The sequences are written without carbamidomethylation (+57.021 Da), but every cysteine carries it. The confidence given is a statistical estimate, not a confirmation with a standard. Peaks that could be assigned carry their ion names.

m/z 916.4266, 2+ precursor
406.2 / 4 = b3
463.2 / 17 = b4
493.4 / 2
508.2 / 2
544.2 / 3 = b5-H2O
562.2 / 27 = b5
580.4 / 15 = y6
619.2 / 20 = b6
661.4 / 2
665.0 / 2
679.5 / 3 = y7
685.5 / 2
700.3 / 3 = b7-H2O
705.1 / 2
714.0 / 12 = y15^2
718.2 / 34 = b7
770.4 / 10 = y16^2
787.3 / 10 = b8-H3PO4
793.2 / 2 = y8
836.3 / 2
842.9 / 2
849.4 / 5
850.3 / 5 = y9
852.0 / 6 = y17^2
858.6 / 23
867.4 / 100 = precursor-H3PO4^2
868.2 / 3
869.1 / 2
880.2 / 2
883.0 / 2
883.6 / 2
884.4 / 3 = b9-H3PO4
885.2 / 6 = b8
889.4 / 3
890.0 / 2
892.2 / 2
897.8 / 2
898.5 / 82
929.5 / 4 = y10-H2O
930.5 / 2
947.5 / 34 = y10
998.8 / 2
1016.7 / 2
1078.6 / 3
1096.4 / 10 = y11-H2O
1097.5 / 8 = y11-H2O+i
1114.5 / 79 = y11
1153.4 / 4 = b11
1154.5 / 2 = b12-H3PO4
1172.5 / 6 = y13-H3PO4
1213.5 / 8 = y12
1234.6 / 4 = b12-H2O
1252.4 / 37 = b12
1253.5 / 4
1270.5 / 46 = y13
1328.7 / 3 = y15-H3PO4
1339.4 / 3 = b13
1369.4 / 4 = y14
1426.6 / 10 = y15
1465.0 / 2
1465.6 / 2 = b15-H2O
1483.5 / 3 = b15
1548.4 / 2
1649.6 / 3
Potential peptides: {"[Acetyl]-SYLGVGVS[Phospho]PGNVSGSTTK": "99%"}
PTMs: acetylation on the N-terminus and phosphorylation on S8
Theoretical neutral mass: 1830.8401 Da
Precursor error: -0.8 ppm
Share of listed intensity explained: 77%
Backbone bonds with an ion: 14 of 17
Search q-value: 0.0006

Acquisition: The sample comes from Arabidopsis thaliana. Conditions of this sample: material: guard cell protoplasts; extract: phosphopeptide enrichment (HAMMOC titania). Protease used: trypsin. Analysis was carried out on LTQ Orbitrap. MS2 resolution: low (0.5 m/z tolerance).